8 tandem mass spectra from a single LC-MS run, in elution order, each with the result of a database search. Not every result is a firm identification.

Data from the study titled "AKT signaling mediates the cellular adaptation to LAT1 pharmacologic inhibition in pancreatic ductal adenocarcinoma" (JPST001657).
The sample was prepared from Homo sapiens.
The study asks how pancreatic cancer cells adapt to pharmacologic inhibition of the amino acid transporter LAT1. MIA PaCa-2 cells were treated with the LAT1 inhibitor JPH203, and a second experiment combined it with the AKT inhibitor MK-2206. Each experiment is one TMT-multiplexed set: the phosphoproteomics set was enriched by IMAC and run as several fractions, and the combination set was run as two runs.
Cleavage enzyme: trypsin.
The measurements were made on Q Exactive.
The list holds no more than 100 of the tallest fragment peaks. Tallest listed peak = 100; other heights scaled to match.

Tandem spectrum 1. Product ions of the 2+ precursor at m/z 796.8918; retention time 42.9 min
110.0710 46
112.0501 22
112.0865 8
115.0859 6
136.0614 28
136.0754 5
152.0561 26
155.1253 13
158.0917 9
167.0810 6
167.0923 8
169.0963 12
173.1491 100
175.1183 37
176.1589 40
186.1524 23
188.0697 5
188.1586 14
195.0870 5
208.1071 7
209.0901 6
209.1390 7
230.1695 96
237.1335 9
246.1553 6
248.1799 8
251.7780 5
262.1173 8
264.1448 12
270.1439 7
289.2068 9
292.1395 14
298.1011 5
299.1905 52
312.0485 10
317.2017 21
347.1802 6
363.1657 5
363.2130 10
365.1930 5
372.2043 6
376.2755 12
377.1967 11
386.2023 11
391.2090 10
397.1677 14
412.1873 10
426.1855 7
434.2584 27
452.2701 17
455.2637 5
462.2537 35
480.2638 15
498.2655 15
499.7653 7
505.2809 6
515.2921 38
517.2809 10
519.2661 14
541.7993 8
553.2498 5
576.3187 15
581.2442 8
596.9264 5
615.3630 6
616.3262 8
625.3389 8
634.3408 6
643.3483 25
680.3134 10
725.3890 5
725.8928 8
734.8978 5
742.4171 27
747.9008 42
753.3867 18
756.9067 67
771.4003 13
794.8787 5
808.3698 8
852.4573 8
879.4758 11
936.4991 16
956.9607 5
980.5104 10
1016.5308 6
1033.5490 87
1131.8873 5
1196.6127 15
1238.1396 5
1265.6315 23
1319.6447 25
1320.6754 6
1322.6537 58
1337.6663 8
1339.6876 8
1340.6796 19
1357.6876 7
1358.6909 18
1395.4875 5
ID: [TMT6plex]-S[Phospho]YPGHVQPATAR, almost certain, 99%
Monoisotopic mass: 1591.7711 Da
Error: -1.3 ppm
Source protein: Protein Hook homolog 3 (HOOK3, Q86VS8)
Organism: Homo sapiens
Annotated peaks: 110.0710 immonium H, 112.0865 immonium R-NH3, 136.0754 immonium Y, 158.0917 y1-NH3+, 175.1183 y1+, 230.1695 tag ion, 246.1553 y2+, 270.1439 int. PAT, 292.1395 int. PGH, 365.1930 int. HVQ, 391.2090 int. PGHV, 397.1677 b1+, 462.2537 b2-H3PO4+, 498.2655 y5-NH3+, 515.2921 y5+, 517.2809 y10++, 519.2661 int. PGHVQ, 616.3262 b4-H3PO4+, 625.3389 y6-H2O+, 643.3483 y6+, 725.3890 y7-NH3+, 742.4171 y7+, 747.9008 parent-H3PO4++, 753.3867 b5-H3PO4+, 852.4573 b6-H3PO4+, 879.4758 y8+, 936.4991 y9+, 980.5104 b7-H3PO4+, 1016.5308 y10-NH3+, 1033.5490 y10+, 1196.6127 y11+, 1320.6754 b11-H3PO4+

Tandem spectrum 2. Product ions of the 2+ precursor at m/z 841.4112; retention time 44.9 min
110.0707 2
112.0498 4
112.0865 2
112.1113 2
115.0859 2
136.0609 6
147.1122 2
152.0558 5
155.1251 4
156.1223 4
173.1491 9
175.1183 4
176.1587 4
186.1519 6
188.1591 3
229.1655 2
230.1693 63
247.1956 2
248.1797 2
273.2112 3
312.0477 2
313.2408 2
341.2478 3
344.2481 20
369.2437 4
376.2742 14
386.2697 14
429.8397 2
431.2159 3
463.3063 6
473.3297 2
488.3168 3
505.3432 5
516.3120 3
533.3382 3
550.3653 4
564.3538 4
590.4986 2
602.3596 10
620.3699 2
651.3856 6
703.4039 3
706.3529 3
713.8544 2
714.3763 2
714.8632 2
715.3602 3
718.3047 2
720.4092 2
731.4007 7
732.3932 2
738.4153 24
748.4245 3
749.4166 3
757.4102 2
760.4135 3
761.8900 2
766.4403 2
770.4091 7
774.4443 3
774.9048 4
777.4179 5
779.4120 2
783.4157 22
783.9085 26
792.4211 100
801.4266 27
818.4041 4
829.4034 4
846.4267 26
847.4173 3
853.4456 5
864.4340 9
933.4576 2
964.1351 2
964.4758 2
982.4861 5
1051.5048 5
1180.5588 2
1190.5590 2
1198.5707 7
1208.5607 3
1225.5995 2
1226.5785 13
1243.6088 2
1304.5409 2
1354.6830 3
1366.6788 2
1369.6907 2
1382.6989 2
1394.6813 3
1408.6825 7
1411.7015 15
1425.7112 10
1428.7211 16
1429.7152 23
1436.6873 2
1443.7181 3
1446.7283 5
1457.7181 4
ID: [TMT6plex]-RFS[Phospho]EDSSTSK[TMT6plex], more likely than not, 65% or [TMT6plex]-RFSEDS[Phospho]STSK[TMT6plex], less likely, 30%
These differ only in where the modification sits.
Source protein: Protein NPAT (NPAT, Q14207)
Organism: Homo sapiens
Annotated peaks, taking the likeliest candidate: 112.0865 immonium R-NH3, 230.1693 tag ion, 376.2742 y1+, 386.2697 b1+, 463.3063 y2+, 505.3432 a2+, 516.3120 b2-NH3+, 533.3382 b2+, 564.3538 y3+, 602.3596 b3-H3PO4+, 651.3856 y4+, 720.4092 y5-H2O+, 731.4007 b4-H3PO4+, 738.4153 y5+, 792.4211 parent-H3PO4++, 846.4267 b5-H3PO4+, 853.4456 y6+, 933.4576 b6-H3PO4+, 964.4758 y7-H2O+, 982.4861 y7+, 1051.5048 y8-H3PO4+, 1198.5707 y9-H3PO4+, 1208.5607 b9-H3PO4+

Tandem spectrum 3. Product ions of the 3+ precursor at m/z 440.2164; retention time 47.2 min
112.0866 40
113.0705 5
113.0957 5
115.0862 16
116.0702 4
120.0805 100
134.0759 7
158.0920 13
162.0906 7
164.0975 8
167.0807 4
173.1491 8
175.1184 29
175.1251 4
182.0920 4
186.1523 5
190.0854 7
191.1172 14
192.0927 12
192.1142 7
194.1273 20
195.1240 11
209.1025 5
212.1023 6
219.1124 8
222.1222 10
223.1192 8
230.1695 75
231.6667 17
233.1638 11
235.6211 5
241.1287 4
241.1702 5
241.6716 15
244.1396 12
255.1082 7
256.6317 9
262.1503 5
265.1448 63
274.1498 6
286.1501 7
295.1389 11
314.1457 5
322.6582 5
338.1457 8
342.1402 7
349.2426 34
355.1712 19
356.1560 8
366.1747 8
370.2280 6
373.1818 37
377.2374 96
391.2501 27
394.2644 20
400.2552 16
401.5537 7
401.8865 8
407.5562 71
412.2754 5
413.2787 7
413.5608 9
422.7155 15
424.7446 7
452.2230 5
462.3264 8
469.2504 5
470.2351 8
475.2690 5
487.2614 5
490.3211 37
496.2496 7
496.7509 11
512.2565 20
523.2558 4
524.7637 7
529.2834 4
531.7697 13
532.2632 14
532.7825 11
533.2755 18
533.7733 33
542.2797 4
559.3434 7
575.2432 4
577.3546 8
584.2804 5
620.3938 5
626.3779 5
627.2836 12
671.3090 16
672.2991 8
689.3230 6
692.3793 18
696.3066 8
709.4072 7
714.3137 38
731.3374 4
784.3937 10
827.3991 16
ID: [TMT6plex]-FISDRES[Phospho]R, almost certain, 99%
Monoisotopic mass: 1317.6281 Da
Error: -0.6 ppm
Source protein: Sodium-coupled neutral amino acid symporter 1 (SLC38A1, Q9H2H9)
Organism: Homo sapiens
Annotated peaks: 112.0866 immonium R-NH3, 120.0805 immonium F, 158.0920 y1-NH3+, 175.1184 y1+, 230.1695 tag ion, 244.1396 y2-H3PO4+, 265.1448 y4-H3PO4++, 286.1501 int. RE, 322.6582 y5-H3PO4++, 349.2426 a1+, 366.1747 y6-H3PO4++, 373.1818 y3-H3PO4+, 377.2374 b1+, 407.5562 parent-H3PO4+++, 422.7155 y7-H3PO4++, 424.7446 b5++, 462.3264 a2+, 490.3211 b2+, 529.2834 y4-H3PO4+, 559.3434 b3-H2O+, 577.3546 b3+, 692.3793 b4+, 731.3374 y6-H3PO4+

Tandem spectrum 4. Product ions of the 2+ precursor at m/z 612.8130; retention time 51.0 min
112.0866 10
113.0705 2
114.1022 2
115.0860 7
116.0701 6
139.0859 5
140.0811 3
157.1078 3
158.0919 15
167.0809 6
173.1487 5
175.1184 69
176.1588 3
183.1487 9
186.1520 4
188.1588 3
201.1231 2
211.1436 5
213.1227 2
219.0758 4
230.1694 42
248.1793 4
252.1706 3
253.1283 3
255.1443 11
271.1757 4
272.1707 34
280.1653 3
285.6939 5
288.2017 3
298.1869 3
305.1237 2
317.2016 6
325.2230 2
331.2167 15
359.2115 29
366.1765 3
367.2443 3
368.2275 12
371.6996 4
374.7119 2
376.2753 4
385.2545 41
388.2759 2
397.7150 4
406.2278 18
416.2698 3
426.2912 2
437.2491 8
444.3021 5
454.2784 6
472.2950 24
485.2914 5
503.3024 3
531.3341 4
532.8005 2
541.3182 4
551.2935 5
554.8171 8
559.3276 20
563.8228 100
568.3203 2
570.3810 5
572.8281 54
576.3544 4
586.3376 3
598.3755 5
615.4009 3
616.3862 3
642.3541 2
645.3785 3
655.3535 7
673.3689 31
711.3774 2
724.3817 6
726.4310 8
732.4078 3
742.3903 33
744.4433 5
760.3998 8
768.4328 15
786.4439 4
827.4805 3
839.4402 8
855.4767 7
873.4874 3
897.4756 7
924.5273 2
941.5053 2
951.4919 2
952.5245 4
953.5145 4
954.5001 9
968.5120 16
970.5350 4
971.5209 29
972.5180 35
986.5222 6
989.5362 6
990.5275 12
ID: [TMT6plex]-ELSNS[Phospho]PLR, almost certain, 99%
Monoisotopic mass: 1223.6114 Da
Error: +0.0 ppm
Source protein: Serine/arginine repetitive matrix protein 2 (SRRM2, Q9UQ35)
Organism: Homo sapiens
Annotated peaks: 112.0866 immonium R-NH3, 157.1078 y1-H2O+, 158.0919 y1-NH3+, 175.1184 y1+, 183.1487 int. PL-CO, 201.1231 int. LS, 211.1436 int. PL, 230.1694 tag ion, 271.1757 y2-NH3+, 288.2017 y2+, 331.2167 a1+, 359.2115 b1+, 367.2443 y3-H2O+, 368.2275 y3-NH3+, 385.2545 y3+, 444.3021 a2+, 472.2950 b2+, 531.3341 a3+, 541.3182 b3-H2O+, 559.3276 b3+, 563.8228 parent-H3PO4++, 568.3203 y5-H3PO4+, 645.3785 a4+, 655.3535 b4-H2O+, 673.3689 b4+, 742.3903 b5-H3PO4+, 768.4328 y7-H3PO4+, 839.4402 b6-H3PO4+, 952.5245 b7-H3PO4+

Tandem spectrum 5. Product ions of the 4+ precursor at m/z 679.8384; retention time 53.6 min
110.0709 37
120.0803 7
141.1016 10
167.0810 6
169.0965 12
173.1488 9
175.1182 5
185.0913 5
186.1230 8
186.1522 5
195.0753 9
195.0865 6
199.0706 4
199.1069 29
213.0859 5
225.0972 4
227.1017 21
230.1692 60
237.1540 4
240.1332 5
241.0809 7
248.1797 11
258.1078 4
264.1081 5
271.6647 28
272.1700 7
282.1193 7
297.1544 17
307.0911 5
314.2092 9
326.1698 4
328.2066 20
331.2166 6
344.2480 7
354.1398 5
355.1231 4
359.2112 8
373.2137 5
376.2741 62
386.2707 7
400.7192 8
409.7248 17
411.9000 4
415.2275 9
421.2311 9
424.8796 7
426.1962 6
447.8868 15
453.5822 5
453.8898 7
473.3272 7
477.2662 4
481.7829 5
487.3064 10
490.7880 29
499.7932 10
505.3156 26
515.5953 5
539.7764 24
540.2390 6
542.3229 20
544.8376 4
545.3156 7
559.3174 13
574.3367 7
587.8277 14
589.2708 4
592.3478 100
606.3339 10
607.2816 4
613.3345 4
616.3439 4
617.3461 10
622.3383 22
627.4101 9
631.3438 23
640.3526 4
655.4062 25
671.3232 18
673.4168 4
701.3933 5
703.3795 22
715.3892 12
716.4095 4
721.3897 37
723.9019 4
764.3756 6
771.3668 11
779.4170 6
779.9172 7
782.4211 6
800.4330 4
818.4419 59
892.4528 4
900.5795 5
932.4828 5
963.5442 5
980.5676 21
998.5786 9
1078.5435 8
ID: [TMT6plex]-RSS[Phospho]LPLDHGSPAQENPESEK[TMT6plex], more likely than not, 75% or [TMT6plex]-RS[Phospho]SLPLDHGSPAQENPESEK[TMT6plex], less likely, 25%
These differ only in where the modification sits.
Source protein: DENN domain-containing protein 4C (DENND4C, Q5VZ89)
Organism: Homo sapiens
Annotated peaks, taking the likeliest candidate: 110.0709 immonium H, 141.1016 int. PA-CO, 167.0810 int. SP-H2O, 169.0965 int. PA, 185.0913 int. SP, 195.0865 int. HG, 199.1069 int. PE-CO, 227.1017 int. PE, 230.1692 tag ion, 237.1540 b2++, 258.1078 int. QE, 264.1081 int. HGS-H2O, 271.6647 b3-H3PO4++, 282.1193 int. HGS, 297.1544 int. PAQ, 326.1698 int. PLD, 328.2066 b4-H3PO4++, 376.2741 y1+, 386.2707 b1+, 400.7192 y5-H2O++, 409.7248 y5++, 424.8796 b9+++, 426.1962 int. PAQE, 453.8898 b10+++, 487.3064 y2-H2O+, 490.7880 b7-H3PO4++, 505.3156 y2+, 539.7764 b7++, 540.2390 int. PAQEN, 542.3229 b3-H3PO4+, 559.3174 b8-H3PO4++, 574.3367 y3-H2O+, 587.8277 b9-H3PO4++, 592.3478 y3+, 607.2816 int. PLDHGS, 631.3438 b10-H3PO4++, 655.4062 b4-H3PO4+, 671.3232 b10-H2O++, 703.3795 y4-H2O+, 715.3892 b12-H3PO4++, 721.3897 y4+, 764.3756 b12++, 779.4170 b13-H3PO4++, 779.9172 b13-H3PO4++ iso1, 800.4330 y5-H2O+, 818.4419 y5+, 932.4828 y6+, 980.5676 b7-H3PO4+, 1078.5435 b7+

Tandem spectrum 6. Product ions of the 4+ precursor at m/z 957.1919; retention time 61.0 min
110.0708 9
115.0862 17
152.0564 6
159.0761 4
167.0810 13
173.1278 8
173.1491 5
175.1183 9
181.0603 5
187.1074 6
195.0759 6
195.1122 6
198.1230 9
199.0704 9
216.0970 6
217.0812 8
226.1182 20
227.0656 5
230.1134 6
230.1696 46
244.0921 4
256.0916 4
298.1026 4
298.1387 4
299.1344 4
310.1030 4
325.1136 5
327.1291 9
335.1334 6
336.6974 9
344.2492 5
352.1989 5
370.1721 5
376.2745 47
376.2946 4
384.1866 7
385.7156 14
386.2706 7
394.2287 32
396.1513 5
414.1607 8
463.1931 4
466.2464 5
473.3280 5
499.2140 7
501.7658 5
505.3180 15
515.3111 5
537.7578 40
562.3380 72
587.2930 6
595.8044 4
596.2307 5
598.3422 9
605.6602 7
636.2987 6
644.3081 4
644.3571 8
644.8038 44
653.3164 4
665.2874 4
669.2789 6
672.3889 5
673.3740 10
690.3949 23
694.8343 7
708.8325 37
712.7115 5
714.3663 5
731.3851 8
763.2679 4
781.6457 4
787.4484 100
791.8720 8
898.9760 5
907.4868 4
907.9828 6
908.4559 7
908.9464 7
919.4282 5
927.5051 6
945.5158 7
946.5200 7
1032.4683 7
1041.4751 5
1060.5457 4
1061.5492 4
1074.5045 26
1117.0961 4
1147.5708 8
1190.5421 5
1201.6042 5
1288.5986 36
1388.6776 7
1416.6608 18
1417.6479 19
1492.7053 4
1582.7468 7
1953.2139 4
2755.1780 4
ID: [TMT6plex]-REESPMDVDQPS[Phospho]PSAQDTQSIASDGTPQGEK[TMT6plex], highly likely, 95%
Monoisotopic mass: 3824.7454 Da
Error: -1.8 ppm
Source protein: E3 ubiquitin-protein ligase HUWE1 (HUWE1, Q7Z6Z7)
Organism: Homo sapiens
Annotated peaks: 159.0761 int. SA, 198.1230 int. QP-CO, 199.0704 int. ES-H2O, 216.0970 int. QS, 217.0812 int. ES, 226.1182 int. QP, 230.1134 int. TQ, 230.1696 tag ion, 244.0921 int. DQ, 336.6974 y4-H2O++, 376.2745 y1+, 384.1866 int. PSAQ, 385.7156 y5-NH3++, 386.2706 b1+, 394.2287 y5++, 499.2140 int. PSAQD, 505.3180 y2+, 515.3111 b2+, 537.7578 b7++, 562.3380 y3+, 587.2930 b8++, 644.3571 b3+, 644.8038 b9++, 672.3889 y4-H2O+, 673.3740 y4-NH3+, 690.3949 y4+, 708.8325 b10++, 714.3663 b4-NH3+, 731.3851 b4+, 787.4484 y5+, 791.8720 b12-H3PO4++, 919.4282 b15-H3PO4++, 927.5051 y7-H2O+, 945.5158 y7+, 946.5200 y7+ iso1, 1060.5457 y8+, 1061.5492 y8+ iso1, 1074.5045 b7+, 1147.5708 y9+, 1288.5986 b9+, 1416.6608 b10+, 1582.7468 b12-H3PO4+

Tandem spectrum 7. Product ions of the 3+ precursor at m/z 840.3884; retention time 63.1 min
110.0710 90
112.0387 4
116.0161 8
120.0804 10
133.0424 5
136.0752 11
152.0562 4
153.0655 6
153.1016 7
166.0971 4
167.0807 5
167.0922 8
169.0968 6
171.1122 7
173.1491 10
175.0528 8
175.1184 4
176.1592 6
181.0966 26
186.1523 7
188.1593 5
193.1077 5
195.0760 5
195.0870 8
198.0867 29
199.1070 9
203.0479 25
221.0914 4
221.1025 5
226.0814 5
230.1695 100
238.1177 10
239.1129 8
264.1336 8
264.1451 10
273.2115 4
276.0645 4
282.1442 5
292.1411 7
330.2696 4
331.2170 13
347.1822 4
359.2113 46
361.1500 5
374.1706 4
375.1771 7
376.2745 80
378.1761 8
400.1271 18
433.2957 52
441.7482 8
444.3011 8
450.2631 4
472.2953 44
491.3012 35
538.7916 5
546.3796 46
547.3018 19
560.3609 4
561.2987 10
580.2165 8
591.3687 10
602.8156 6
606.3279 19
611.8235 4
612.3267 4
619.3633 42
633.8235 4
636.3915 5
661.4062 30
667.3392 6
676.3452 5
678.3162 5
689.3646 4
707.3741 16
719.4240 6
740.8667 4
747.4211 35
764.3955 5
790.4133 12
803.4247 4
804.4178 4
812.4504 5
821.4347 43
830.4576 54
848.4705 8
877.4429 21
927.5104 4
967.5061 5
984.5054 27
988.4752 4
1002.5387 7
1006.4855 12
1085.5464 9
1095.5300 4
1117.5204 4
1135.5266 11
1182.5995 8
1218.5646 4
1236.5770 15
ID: [TMT6plex]-ELFQTPGHT[Phospho]EESM[Oxidation]TDDK[TMT6plex], highly likely, 85% or [TMT6plex]-ELFQT[Phospho]PGHTEESM[Oxidation]TDDK[TMT6plex], less likely, 15%
These differ only in where the modification sits.
Monoisotopic mass: 2518.1340 Da
Error: +3.7 ppm
Source protein: Proliferation marker protein Ki-67 (MKI67, P46013)
Organism: Homo sapiens
Annotated peaks, taking the likeliest candidate: 110.0710 immonium H, 120.0804 immonium F, 230.1695 tag ion, 292.1411 int. PGH, 331.2170 a1+, 359.2113 b1+, 376.2745 y1+, 444.3011 a2+, 472.2953 b2+, 491.3012 y2+, 561.2987 b8-H2O++, 591.3687 a3+, 606.3279 y3+, 611.8235 b9-H3PO4++, 612.3267 b9-H3PO4++ iso1, 619.3633 b3+, 676.3452 b10-H3PO4++, 689.3646 y4-H2O+, 707.3741 y4+, 719.4240 a4+, 740.8667 b11-H3PO4++, 747.4211 b4+, 790.4133 y5-CH4SO+, 830.4576 b5-H2O+, 848.4705 b5+, 877.4429 y6-CH4SO+, 927.5104 b6-H2O+, 1002.5387 b7+, 1006.4855 y7-CH4SO+, 1135.5266 y8-CH4SO+

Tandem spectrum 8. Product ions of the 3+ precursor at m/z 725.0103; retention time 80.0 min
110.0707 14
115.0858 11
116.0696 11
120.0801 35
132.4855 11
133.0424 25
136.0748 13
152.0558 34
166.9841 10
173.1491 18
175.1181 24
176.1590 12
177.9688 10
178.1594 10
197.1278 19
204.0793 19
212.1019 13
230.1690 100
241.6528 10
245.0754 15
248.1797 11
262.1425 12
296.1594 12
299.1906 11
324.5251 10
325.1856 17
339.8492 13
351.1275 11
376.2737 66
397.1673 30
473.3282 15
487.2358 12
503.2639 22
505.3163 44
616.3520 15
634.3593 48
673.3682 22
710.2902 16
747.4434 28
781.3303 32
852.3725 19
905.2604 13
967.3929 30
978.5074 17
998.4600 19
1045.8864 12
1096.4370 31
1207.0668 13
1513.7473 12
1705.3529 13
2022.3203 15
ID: [TMT6plex]-S[Phospho]PSEAADEVC[Carbamidomethyl]ALEEK[TMT6plex], almost certain, 98%
Monoisotopic mass: 2172.0063 Da
Error: +1.3 ppm
Source protein: Ran-binding protein 3 (RANBP3, Q9H6Z4)
Organism: Homo sapiens
Annotated peaks: 133.0424 immonium C(cam), 230.1690 tag ion, 376.2737 y1+, 397.1673 b1+, 505.3163 y2+, 616.3520 y3-H2O+, 634.3593 y3+, 710.2902 b4+, 747.4434 y4+, 781.3303 b5+, 852.3725 b6+, 967.3929 b7+, 978.5074 y6+, 998.4600 b8-H3PO4+, 1096.4370 b8+